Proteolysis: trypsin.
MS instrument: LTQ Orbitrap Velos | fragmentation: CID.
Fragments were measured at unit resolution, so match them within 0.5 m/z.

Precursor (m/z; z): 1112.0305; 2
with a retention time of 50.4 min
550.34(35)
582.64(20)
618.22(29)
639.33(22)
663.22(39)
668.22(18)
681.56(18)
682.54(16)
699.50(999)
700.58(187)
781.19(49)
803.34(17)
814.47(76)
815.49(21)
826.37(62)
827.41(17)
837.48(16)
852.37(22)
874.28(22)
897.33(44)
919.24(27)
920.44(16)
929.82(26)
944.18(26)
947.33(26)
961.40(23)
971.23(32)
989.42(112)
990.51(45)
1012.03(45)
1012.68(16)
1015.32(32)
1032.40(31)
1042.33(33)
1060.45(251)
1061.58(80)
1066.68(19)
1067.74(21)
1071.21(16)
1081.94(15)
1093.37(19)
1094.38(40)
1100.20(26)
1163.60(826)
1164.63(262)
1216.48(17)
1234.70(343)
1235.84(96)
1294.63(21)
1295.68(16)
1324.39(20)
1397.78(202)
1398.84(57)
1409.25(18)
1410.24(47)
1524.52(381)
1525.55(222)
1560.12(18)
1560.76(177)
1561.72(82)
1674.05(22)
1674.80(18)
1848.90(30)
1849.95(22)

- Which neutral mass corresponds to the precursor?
  Mass (neutral) 2222.046 Da, computed as (m/z − 1.00728) × 2.

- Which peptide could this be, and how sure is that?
  AEWYIYYAPHDDPGGISLR (0.99)

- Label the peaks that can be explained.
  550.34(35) b4
582.64(20) none
618.22(29) none
639.33(22) none
663.22(39) b5
668.22(18) none
681.56(18) none
682.54(16) none
699.50(999) y7
700.58(187) y7 13C
781.19(49) y14²⁺
803.34(17) none
814.47(76) y8
815.49(21) y8 13C
826.37(62) b6
827.41(17) b6 13C
837.48(16) none
852.37(22) none
874.28(22) none
897.33(44) none
919.24(27) y16²⁺
920.44(16) none
929.82(26) none
944.18(26) none
947.33(26) none
961.40(23) a7
971.23(32) none
989.42(112) b7
990.51(45) b7 13C
1012.03(45) y17²⁺
1012.68(16) none
1015.32(32) none
1032.40(31) a8
1042.33(33) b8-H2O
1060.45(251) b8
1061.58(80) b8 13C
1066.68(19) none
1067.74(21) none
1071.21(16) none
1081.94(15) none
1093.37(19) none
1094.38(40) none
1100.20(26) none
1163.60(826) y11
1164.63(262) y11 13C
1216.48(17) none
1234.70(343) y12
1235.84(96) y12 13C
1294.63(21) b10
1295.68(16) b10 13C
1324.39(20) none
1397.78(202) y13
1398.84(57) y13 13C
1409.25(18) none
1410.24(47) none
1524.52(381) b12
1525.55(222) b12 13C
1560.12(18) none
1560.76(177) y14
1561.72(82) y14 13C
1674.05(22) none
1674.80(18) none
1848.90(30) b16
1849.95(22) b16 13C

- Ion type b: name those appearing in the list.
  b4, b5, b6, b7, b8, b10, b12 and b16.

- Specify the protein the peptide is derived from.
  Glycosyl hydrolase family 32 N-terminal domain-containing protein (HYQ45_007293, A0A8I3AUM4), residues 88 to 106 (other genes whose proteins hold it: 1).

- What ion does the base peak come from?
  m/z 699.50: y7, the last 7 residues (PGGISLR), charge 1+.